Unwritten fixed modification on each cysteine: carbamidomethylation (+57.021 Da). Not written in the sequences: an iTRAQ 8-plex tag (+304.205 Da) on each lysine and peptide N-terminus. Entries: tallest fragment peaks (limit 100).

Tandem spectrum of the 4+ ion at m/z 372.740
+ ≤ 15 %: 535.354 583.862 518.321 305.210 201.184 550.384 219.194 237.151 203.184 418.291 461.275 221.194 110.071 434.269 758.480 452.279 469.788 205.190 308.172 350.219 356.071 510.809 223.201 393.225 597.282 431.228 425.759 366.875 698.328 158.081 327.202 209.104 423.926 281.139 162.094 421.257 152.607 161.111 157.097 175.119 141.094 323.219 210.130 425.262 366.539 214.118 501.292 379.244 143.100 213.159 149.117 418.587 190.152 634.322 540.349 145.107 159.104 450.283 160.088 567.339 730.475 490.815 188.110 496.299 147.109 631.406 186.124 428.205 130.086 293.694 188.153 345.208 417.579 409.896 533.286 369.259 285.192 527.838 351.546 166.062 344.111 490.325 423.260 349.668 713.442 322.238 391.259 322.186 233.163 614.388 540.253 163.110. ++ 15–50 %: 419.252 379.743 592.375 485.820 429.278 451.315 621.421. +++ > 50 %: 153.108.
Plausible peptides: {"NVLVHAVK": "fairly confident, 90%"}
Modifications: only the fixed ones
Molecular formula: C54[13C]14H118N18[15N]2O16
Explained intensity: 45%
Backbone bonds with an ion: 7 of 7
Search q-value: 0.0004
Protein match: Formyl transferase N-terminal domain-containing protein (PTTT1_LOCUS29656, A0A8J9TPY3)
Species: Phaeodactylum tricornutum
Labelled peaks: Imm-H = 110.07; int. HA = 209.10; int. VL = 213.16; intact tag = 305.21; int. VHA = 308.17; int. LVH = 350.22; y4++ = 379.74; a1+ = 391.26; b1+ = 419.25; int. LVHA = 421.26; b5-H2O++ = 425.26; b5-NH3++ = 425.76; y5++ = 429.28; b5++ = 434.27; y1+ = 451.32; b6-NH3++ = 461.28; b6++ = 469.79; y6++ = 485.82; a2+ = 490.33; b2-NH3+ = 501.29; b7-NH3++ = 510.81; b2+ = 518.32; y7++ = 535.35; y2+ = 550.38; y3+ = 621.42; b3+ = 631.41; b4-NH3+ = 713.44; b4+ = 730.48; y4+ = 758.48

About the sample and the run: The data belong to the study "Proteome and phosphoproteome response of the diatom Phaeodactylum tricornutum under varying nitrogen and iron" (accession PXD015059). Sample from Phaeodactylum tricornutum. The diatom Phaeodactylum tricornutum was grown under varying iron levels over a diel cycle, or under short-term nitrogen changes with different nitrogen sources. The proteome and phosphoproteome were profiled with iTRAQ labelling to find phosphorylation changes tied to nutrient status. Protein cleavage by trypsin. Data were collected on LTQ Orbitrap Velos.